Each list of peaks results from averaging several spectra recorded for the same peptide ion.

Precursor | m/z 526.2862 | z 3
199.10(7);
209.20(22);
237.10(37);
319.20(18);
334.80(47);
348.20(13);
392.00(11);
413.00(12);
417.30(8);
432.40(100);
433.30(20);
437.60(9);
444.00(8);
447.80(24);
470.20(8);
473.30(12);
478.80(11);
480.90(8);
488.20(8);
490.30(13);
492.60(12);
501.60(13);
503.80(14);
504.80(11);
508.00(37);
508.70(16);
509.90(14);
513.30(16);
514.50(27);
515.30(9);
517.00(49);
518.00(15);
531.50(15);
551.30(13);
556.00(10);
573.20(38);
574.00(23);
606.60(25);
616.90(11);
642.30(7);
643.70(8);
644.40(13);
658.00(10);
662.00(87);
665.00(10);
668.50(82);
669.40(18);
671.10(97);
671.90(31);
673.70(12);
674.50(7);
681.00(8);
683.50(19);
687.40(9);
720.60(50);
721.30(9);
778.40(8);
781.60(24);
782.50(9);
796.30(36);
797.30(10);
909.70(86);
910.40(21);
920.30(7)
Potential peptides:
1. HVETSELIHVISGR (99%)
Modifications: none; Calculated mass: 1575.8369 Da
Annotated peaks:
209.20: a2
237.10: b2
319.20: y3
334.80: y6++
348.20: b3-H2O
432.40: y4
433.30: y4 isotope
447.80: y8++ or y12+++
480.90: y13+++
531.50: y5
556.00: y10++
573.20: b10++
606.60: y11++
668.50: y6
669.40: y6 isotope
671.10: y12++
673.70: b12++
683.50: b6
720.60: y13++
778.40: b7-H2O
781.60: y7
782.50: y7 isotope
796.30: b7
797.30: b7 isotope
909.70: b8

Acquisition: Origin (species): Schizosaccharomyces pombe. The method of fragmentation was CID. Fragment m/z values are accurate only to about 0.5.